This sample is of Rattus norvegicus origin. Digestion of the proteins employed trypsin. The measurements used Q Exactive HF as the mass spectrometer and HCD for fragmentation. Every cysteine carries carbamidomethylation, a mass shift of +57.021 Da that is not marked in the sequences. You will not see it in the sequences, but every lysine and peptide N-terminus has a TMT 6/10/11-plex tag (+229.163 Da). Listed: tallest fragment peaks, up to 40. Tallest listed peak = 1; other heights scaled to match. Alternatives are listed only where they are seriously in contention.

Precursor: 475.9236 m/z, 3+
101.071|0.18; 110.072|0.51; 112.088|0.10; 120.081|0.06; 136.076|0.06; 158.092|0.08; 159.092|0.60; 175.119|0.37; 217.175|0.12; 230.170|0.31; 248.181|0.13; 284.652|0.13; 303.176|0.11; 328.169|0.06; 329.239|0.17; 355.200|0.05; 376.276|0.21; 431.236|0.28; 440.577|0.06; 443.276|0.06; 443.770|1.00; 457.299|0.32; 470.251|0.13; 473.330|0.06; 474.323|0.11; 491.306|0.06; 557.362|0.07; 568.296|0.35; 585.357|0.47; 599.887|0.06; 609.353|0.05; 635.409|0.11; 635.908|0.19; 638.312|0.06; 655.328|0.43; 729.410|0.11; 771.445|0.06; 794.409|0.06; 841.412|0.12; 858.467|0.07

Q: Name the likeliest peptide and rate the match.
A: VQQWSHQQR
Est. probability: 0.99

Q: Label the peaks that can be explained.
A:
* 101.071 = imm(Q)
* 110.072 = imm(H)
* 112.088 = imm(R-NH3)
* 158.092 = y1-NH3
* 159.092 = imm(W)
* 175.119 = y1
* 230.170 = tag ion
* 284.652 = y4²⁺
* 303.176 = y2
* 328.169 = y5²⁺
* 329.239 = b1
* 431.236 = y3
* 457.299 = b2
* 470.251 = parent-NH3³⁺
* 557.362 = a3
* 568.296 = y4
* 585.357 = b3
* 655.328 = y5
* 841.412 = y6
* 858.467 = b5

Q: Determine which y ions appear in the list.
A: y1, y2, y3, y4, y5 and y6.